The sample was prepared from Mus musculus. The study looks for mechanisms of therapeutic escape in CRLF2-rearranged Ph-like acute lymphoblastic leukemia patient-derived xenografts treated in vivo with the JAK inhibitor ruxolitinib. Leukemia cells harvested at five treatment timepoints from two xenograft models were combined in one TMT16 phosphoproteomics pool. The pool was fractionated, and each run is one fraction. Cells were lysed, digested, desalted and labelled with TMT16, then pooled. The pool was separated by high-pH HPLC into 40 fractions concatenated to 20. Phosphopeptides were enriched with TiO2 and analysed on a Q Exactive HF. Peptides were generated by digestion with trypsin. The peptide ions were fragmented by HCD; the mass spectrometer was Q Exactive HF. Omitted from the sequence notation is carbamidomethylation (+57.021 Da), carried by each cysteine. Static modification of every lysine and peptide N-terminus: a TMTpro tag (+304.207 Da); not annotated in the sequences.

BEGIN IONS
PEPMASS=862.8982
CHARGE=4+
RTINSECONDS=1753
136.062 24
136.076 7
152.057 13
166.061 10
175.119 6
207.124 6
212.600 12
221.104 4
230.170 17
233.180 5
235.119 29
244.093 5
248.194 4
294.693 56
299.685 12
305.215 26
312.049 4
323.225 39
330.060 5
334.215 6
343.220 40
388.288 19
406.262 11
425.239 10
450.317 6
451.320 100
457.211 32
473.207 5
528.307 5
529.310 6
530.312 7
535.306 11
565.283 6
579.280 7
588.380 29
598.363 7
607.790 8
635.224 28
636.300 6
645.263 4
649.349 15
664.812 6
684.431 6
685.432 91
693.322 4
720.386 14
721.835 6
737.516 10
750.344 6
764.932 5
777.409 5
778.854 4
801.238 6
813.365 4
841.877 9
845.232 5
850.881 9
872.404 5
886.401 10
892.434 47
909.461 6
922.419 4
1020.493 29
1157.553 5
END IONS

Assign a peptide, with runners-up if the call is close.
TENAGDQHGGGGGGGSGAAGGGGGENYDDPHK [0.99]

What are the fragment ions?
{"451.320": "y1", "588.380": "y2", "294.693": "y2++", "685.432": "y3", "343.220": "y3++", "406.262": "b1", "535.306": "b2", "649.349": "b3", "720.386": "b4", "777.409": "b5", "892.434": "b6", "1020.493": "b7", "1157.553": "b8", "579.280": "b8++", "607.790": "b9++", "636.300": "b10++", "664.812": "b11++", "693.322": "b12++", "721.835": "b13++", "750.344": "b14++", "778.854": "b15++", "850.881": "b17++", "886.401": "b18++", "813.365": "b16-H2O++", "841.877": "b17-H2O++", "207.124": "internal PH-CO", "235.119": "internal PH", "244.093": "internal EN", "136.076": "immonium Y", "305.215": "tag ion"}

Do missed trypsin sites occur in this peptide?
Zero.

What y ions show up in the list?
y1, y2 and y3.

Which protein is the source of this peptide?
Heterogeneous nuclear ribonucleoprotein L (Hnrnpl, Q8R081), residues 63 to 94.

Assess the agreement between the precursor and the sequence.
Taking 862.8962 as the calculated m/z, the error equals +2.3 ppm.